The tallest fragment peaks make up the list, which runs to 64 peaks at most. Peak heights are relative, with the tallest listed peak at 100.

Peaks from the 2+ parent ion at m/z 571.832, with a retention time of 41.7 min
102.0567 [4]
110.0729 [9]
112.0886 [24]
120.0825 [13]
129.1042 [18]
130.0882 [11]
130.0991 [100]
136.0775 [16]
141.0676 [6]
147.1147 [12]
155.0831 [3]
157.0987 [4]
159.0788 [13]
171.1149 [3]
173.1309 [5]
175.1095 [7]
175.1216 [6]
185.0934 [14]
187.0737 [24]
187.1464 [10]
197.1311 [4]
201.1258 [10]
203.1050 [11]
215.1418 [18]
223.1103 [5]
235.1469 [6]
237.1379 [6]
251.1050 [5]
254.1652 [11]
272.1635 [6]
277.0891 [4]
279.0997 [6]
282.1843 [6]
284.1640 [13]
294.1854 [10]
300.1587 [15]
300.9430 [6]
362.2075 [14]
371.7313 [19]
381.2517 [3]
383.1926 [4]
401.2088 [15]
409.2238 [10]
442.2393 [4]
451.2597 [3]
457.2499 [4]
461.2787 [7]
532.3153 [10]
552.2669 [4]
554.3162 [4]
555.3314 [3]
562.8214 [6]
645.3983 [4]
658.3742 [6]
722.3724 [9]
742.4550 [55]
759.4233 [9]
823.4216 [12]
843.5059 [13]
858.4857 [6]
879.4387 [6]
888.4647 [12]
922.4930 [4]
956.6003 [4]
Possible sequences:
1. GELTPLAVSQK - confident
Molecular formula: C50H87N13O17
Matched intensity: 37%
From protein: Bacteriocin immunity protein (KII88_04230, A0AB35FYU9)
Position in protein: 55-65
Organism: Leuconostoc gelidum
Stretches of unproven order: G1-E2, S9-Q10
Marked peaks:
- immonium E, 102.0567
- y1-H2O, 129.1042
- y1-NH3, 130.0882
- y1, 147.1147
- a2, 159.0788
- b2, 187.0737
- a3, 272.1635
- internal-PLA, 282.1843
- b3, 300.1587
- y3, 362.2075
- y7^2+, 371.7313
- internal-PLAV, 381.2517
- b4, 401.2088
- y4, 461.2787
- y5, 532.3153
- prec-H2O^2+, 562.8214
- y6, 645.3983
- y7, 742.4550
- y8, 843.5059

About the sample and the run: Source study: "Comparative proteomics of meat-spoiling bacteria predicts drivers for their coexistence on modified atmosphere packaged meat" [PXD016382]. Proteins were cut into peptides with trypsin. Note that the data were acquired on Q Exactive HF-X with HCD fragmentation.